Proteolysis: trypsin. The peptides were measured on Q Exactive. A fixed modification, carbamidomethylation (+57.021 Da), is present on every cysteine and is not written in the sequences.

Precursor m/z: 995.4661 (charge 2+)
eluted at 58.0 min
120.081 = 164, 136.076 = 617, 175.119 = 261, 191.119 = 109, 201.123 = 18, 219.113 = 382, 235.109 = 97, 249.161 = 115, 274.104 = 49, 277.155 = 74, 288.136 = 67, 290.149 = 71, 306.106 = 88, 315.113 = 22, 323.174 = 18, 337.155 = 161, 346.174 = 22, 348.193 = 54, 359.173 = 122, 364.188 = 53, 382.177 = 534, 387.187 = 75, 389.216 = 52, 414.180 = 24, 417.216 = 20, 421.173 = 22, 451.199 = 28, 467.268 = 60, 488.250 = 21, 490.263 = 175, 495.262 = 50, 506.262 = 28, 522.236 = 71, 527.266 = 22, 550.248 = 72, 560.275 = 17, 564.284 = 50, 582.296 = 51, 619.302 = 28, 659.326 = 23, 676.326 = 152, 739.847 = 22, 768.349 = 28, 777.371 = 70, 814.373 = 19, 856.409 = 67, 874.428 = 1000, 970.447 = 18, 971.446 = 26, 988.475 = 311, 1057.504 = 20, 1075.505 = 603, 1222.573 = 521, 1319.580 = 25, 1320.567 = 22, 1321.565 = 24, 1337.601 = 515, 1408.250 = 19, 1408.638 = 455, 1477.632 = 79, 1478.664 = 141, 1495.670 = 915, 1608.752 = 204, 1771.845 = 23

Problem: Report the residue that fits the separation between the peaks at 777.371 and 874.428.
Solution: Taking the difference yields 97.057, in agreement with proline (P), residue mass 97.053.

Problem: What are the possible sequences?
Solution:
- FAYLSADFSNPTGETVDR, confident, 99%

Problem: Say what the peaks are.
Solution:
874.43  y(8)
1495.67  y(14)
136.08  imm(Y)
1075.51  y(10)
382.18  b(3)
1222.57  y(11)
1337.60  y(12)
1408.64  y(13)
219.11  b(2)
988.48  y(9)
175.12  y(1)
1608.75  y(15)
490.26  y(4)
120.08  imm(F)
676.33  y(6)
249.16  int YL-CO
191.12  a(2)
235.11  int AY
387.19  int LSAD
277.16  int YL
290.15  y(2)
777.37  y(7)
467.27  a(4)
348.19  int AYL
364.19  int YLS
389.22  y(3)
582.30  b(5)
564.28  b(5)-H2O
495.26  b(4)
274.10  int SAD
619.30  y(5)
971.45  y(9)-NH3
1319.58  y(12)-H2O
1321.57  y(12)-NH3 isotope
421.17  int SADF
1320.57  y(12)-NH3
1057.50  y(10)-H2O
201.12  int LS

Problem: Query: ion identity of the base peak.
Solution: m/z 874.428 is due to y(8), that is, the last 8 residues (PTGETVDR), charge 1+.

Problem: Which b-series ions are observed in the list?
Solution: b2, b3, b4 and b5.

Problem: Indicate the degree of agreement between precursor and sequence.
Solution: m/z calculated: 995.4631. Resulting error: +3.0 ppm.

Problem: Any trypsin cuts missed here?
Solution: None present.